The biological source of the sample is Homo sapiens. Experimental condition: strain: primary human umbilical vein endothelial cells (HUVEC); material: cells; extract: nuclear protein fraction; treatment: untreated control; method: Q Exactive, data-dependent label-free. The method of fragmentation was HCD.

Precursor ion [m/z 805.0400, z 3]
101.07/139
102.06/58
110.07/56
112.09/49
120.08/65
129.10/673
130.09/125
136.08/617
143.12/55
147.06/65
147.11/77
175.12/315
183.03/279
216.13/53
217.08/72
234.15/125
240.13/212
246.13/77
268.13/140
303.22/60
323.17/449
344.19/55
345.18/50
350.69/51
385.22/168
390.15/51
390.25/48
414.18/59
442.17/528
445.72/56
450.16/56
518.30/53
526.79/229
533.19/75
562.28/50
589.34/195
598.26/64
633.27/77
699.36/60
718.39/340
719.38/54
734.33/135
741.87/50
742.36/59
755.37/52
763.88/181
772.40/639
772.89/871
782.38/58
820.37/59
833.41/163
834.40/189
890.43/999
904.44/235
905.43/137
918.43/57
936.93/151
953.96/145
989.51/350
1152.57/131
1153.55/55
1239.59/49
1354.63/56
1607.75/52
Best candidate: [Carbamyl]-QGVMVGMGQKDSYVGDEAQSKR
Est. probability: 0.90
Monoisotopic mass: 2412.1162 Da; Intensity explained: 42%; Cleavages seen: 14 of 21
Peak identities: 101.07 [immonium Q], 102.06 [immonium E], 112.09 [immonium R-NH3], 136.08 [immonium Y], 175.12 [y(1)], 303.22 [y(2)], 344.19 [internal QSK], 350.69 [y(6)-H2O^2], 390.25 [y(3)], 442.17 [b(4)-NH3], 445.72 [y(8)^2], 518.30 [y(4)], 589.34 [y(5)], 598.26 [b(6)-NH3], 718.39 [y(6)], 741.87 [y(13)^2], 833.41 [y(7)], 834.40 [y(15)^2], 890.43 [y(8)], 989.51 [y(9)], 1152.57 [y(10)], 1239.59 [y(11)], 1354.63 [y(12)]